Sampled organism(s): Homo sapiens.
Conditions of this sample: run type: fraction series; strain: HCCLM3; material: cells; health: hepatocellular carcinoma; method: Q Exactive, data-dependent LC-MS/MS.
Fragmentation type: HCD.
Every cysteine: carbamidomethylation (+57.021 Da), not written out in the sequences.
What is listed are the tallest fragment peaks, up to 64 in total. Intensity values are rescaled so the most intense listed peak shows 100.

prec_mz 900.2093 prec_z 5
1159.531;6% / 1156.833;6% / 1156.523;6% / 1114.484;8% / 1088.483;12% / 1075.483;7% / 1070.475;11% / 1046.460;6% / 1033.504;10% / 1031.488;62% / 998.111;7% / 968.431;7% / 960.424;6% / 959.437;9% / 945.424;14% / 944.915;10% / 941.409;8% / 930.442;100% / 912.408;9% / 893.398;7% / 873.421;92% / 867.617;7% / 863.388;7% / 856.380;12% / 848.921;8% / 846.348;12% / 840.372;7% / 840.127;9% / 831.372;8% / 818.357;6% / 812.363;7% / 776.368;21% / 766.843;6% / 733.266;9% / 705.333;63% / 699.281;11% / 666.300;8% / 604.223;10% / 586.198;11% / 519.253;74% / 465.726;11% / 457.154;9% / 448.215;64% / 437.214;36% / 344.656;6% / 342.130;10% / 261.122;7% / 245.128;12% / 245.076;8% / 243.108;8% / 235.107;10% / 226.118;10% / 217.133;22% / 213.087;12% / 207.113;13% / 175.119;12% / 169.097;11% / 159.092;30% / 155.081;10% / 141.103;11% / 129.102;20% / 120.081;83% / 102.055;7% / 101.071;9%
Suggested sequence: FPDEDEILEKDEALEDEDNKKDDGISFSNQTGPAWAGSER
Reliability: 99%
Other contenders: none found
Mods: none | Chemical formula: C191H286N50O76 | Backbone bonds with an ion: 20 of 39 | Species: Homo sapiens | Residues the ladder does not order: F1-P2, D3-D5, K10-D11, E12-D16, E17-I25, S26-F27, G37-E39
Labelled peaks: [(930.442, "y9"), (873.421, "y8"), (120.081, "imm. F"), (519.253, "y5"), (448.215, "y4"), (705.333, "y6"), (1031.488, "y10"), (437.214, "y8^2+"), (159.092, "imm. W"), (217.133, "a2"), (776.368, "y7"), (945.424, "b16^2+ isotope"), (207.113, "internal SF-28"), (846.348, "b7"), (856.380, "y8-17"), (213.087, "internal PD"), (175.119, "y1"), (1088.483, "b9"), (245.128, "b2"), (1070.475, "b9-18"), (586.198, "internal PDEDE"), (169.097, "internal PA"), (465.726, "y9^2+"), (141.103, "internal PA-28"), (699.281, "internal PDEDEI"), (155.081, "internal GP"), (342.130, "internal PDE"), (235.107, "internal SF"), (226.118, "internal GPA"), (944.915, "b16^2+"), (604.223, "b5"), (101.071, "imm. Q"), (457.154, "internal PDED"), (733.266, "b6"), (959.437, "b8"), (243.108, "internal NQ"), (941.409, "b8-18"), (245.076, "internal DE"), (666.300, "b11^2+"), (968.431, "b25^3+"), (1075.483, "b28^3+"), (102.055, "imm. E"), (1046.460, "b27^3+"), (344.656, "y6-17^2+"), (1159.531, "y11"), (818.357, "a7")]